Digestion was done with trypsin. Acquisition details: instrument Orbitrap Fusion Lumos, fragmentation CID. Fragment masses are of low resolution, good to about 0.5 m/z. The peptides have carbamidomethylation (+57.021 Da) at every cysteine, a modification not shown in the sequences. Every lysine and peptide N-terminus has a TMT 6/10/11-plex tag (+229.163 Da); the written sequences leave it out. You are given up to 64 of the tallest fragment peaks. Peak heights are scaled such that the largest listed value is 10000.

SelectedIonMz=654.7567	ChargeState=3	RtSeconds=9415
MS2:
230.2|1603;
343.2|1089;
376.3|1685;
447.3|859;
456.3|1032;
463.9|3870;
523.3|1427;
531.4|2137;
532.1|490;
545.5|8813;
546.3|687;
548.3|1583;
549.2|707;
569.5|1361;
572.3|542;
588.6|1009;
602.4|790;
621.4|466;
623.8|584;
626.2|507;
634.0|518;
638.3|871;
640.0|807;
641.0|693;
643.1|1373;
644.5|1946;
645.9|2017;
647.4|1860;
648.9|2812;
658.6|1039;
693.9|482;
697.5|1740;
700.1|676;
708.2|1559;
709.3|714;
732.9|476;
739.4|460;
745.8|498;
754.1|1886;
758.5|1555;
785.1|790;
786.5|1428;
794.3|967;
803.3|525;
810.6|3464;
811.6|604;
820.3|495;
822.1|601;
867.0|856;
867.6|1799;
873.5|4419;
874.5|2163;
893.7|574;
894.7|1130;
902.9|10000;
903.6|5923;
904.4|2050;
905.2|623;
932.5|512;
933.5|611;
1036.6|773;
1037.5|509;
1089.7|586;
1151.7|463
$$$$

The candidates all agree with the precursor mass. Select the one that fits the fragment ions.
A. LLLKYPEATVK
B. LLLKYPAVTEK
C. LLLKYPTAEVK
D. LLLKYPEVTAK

Selected: D, LLLKYPEVTAK.

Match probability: 0.99
Peaks accounted for:
376.3,y(1)
447.3,y(2)
548.3,y(3)
647.4,y(4)
873.5,y(6)
1036.6,y(7)
697.5,y(8)^2+
754.1,y(9)^2+
810.6,y(10)^2+
343.2,b(1)
456.3,b(2)
569.5,b(3)
463.9,b(4)^2+
1089.7,b(5)
545.5,b(5)^2+
658.6,b(7)^2+
708.2,b(8)^2+
794.3,b(10)^2+
531.4,y(3)-NH3
785.1,b(10)-H2O^2+
758.5,b(9)^2+ or y(5)-H2O
648.9,precursor-H2O^3+
549.2,y(3) iso1
874.5,y(6) iso1
1037.5,y(7) iso1